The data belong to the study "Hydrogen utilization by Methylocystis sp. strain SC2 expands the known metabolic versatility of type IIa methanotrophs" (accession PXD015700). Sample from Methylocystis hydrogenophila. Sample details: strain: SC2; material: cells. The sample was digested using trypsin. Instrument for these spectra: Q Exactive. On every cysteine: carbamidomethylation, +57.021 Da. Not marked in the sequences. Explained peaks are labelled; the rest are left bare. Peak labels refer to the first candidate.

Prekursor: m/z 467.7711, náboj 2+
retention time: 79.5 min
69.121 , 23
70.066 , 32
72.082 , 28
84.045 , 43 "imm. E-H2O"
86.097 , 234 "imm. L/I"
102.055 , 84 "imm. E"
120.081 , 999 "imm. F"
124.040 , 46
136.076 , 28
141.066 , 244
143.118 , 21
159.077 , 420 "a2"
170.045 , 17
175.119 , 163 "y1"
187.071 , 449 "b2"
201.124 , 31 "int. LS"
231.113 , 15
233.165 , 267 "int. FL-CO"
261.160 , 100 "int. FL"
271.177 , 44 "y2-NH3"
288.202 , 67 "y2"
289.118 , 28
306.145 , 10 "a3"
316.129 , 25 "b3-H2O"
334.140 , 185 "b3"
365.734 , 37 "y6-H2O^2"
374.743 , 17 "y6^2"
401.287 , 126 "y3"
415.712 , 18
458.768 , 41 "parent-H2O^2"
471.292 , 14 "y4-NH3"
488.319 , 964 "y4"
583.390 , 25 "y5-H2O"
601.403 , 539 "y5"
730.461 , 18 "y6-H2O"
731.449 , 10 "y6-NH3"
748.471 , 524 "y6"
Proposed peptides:
- GEFLSLIR	very strong
Precursor mass error: -0.8 ppm
Explained intensity: 92%
Precursor neutral mass: 933.528 Da